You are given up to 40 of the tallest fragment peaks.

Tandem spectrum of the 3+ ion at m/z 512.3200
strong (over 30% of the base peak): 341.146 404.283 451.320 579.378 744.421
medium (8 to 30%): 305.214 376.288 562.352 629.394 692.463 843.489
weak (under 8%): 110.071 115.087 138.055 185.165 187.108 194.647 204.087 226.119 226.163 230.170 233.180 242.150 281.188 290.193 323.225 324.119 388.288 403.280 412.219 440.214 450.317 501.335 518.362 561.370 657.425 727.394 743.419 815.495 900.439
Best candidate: [TMTpro]-VPQDVLQK[TMTpro] [99%]
Modifications: a TMTpro tag on the N-terminus and a TMTpro tag on K8 | Chemical formula: C57[13C]14H121N13[15N]4O19 | Calculated mass: 1533.9376 Da | Error: +0.4 ppm | Matched intensity: 87% | Backbone bonds with an ion: 7 of 7 | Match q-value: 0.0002 | Protein match: Selenide, water dikinase 1 (Sephs1, A6JLZ9) | Location: 33-40 | Taxon: Rattus norvegicus
Labelled peaks:
  226.119 internal-PQ
  226.163 y1++
  242.150 internal-LQ
  290.193 y2++
  305.214 tag ion
  341.146 internal-PQD
  376.288 a1+
  404.283 b1+
  440.214 internal-PQDV
  451.320 y1+
  501.335 b2+
  561.370 y2-H2O+
  562.352 y2-NH3+
  579.378 y2+
  629.394 b3+
  692.463 y3+
  727.394 b4-NH3+
  744.421 b4+
  815.495 a5+
  843.489 b5+

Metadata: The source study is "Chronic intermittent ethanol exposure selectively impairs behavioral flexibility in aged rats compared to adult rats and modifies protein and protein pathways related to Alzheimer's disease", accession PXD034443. The biological material was derived from Rattus norvegicus. The sample: material: hippocampus; time: aged (70 weeks old at start); tmt mix: ethanol gavage and water gavage rats; fraction: 7. Digest: trypsin. MS instrument: Q Exactive HF.